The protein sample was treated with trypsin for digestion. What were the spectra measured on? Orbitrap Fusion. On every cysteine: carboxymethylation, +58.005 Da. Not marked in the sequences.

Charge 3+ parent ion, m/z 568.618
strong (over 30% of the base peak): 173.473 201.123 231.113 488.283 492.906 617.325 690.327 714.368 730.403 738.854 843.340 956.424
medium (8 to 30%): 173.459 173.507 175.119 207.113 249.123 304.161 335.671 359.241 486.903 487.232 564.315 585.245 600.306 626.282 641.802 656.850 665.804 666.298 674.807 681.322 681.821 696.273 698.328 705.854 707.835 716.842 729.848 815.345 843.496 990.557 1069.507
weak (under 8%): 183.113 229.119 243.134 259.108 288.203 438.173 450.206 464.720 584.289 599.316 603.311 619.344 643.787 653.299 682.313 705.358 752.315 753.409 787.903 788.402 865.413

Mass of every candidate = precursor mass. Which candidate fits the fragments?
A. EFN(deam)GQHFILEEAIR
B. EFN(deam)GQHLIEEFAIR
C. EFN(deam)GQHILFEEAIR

Choice A, EFN(deam)GQHFILEEAIR. Match counts for b and y ions: 12 for A, 9 for B and 10 for C.

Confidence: near certain
Fragment ions: 175.119 = y1, 288.203 = y2, 359.241 = y3, 488.283 = y4, 617.325 = y5, 730.403 = y6, 843.496 = y7, 990.557 = y8, 564.315 = y9++, 656.850 = y11++, 714.368 = y12++, 787.903 = y13++, 599.316 = y5-H2O, 619.344 = y10-H2O++, 705.358 = y12-H2O++, 705.854 = y12-NH3++, 259.108 = b2-H2O, 696.273 = b6-H2O, 843.340 = b7-H2O, 956.424 = b8-H2O, 1069.507 = b9-H2O, 249.123 = a2, 438.173 = internal-N(deam)GQH, 788.402 = y13++ M+1